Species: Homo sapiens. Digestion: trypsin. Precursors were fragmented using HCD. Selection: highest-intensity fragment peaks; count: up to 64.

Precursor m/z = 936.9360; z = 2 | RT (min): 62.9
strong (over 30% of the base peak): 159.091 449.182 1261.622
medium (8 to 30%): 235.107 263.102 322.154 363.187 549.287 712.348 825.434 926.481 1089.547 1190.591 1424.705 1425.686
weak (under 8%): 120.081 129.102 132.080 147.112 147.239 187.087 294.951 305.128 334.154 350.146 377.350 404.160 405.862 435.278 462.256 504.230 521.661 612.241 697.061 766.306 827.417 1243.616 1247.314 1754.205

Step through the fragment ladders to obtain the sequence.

The precursor sits at m/z 936.9360 with charge 2+, so the neutral mass is 1871.857 Da.

y ladder, read from the C-terminal end, beginning with water plus a proton (19.018):
y1 147.112: +128.094 = K
y3 363.187: +216.075 = maybe D + T, or E + S; order not shown
y4 462.256: +99.069 = V
y5 549.287: +87.031 = S
y6 712.348: +163.061 = Y
y7 825.434: +113.086 = L/I
y8 926.481: +101.047 = T
y9 1089.547: +163.066 = Y
y10 1190.591: +101.044 = T
y11 1261.622: +71.031 = A
y12 1424.705: +163.083 = Y
The gap from the last y ion to the whole peptide (MH+) is 448.16, which corresponds to an unread stretch

b series read N-terminus first; origin at a proton (1.007):
b2 263.102: +262.095 = maybe D + F, or M + M; order not shown
b3 449.182: +186.080 = W
b4 612.241: +163.059 = Y

So far the sequence reads [gap 262.095]WYATYTLYSV[gap 216.075]K, with masses in place of the unread parts. L = Leu or Ile.

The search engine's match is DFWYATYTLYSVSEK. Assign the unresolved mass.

262.095 = DF (calculated 262.095)
216.075 = SE (calculated 216.075)
The whole peptide comes to 1871.862 Da, against 1871.857 measured.

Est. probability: 99%
Peak assignments: 120.081 -> F immonium, 129.102 -> y1-H2O+, 147.112 -> y1+, 159.091 -> W immonium, 235.107 -> a2+, 263.102 -> b2+, 334.154 -> int FW, 363.187 -> y3+, 449.182 -> b3+, 462.256 -> y4+, 549.287 -> y5+, 612.241 -> b4+, 712.348 -> y6+, 825.434 -> y7+, 926.481 -> y8+, 1089.547 -> y9+, 1190.591 -> y10+, 1243.616 -> y11-H2O+, 1261.622 -> y11+, 1424.705 -> y12+